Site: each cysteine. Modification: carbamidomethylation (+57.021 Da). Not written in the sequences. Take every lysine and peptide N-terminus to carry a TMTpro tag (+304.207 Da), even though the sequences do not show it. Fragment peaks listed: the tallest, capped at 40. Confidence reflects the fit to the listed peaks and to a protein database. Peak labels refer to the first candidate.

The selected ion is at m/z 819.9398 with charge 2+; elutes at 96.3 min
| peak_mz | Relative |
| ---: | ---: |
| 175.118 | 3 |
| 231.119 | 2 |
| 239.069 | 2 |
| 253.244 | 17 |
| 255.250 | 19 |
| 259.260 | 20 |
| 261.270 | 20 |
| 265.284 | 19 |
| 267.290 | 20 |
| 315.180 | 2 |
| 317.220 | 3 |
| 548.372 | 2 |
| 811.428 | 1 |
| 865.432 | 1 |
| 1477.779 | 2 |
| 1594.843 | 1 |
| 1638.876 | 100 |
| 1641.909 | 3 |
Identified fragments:
  1638.876 precursor
  175.118 y_1
  811.428 precursor-NH3²⁺
Possible identities: {"CTNLSEGVLSVR": 0.60}
Neutral mass: 1637.865 Da

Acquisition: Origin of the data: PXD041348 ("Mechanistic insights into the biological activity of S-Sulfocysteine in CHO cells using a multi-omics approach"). Species sampled: Cricetulus griseus. Conditions of this sample: run type: fraction series; strain: CHO-K1 GS; material: cells; extract: tryptic peptides, high pH reversed-phase fraction; fraction: fraction 3. Digestion: trypsin. What were the spectra measured on? timsTOF Pro.